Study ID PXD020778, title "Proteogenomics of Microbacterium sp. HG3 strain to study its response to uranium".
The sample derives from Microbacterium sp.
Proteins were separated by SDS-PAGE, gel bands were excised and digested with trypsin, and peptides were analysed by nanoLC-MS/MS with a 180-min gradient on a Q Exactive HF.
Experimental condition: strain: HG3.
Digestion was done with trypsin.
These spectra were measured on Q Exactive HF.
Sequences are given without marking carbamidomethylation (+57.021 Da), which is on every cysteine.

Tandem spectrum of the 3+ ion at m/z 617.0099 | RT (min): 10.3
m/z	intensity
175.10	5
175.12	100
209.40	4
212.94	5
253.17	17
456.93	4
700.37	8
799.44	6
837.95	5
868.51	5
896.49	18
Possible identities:
1) GARVHAYVVPKAGAAPER (toss-up)
Labelled peaks: 175.12 y1+, 799.44 y8+, 837.95 b17++, 896.49 y9+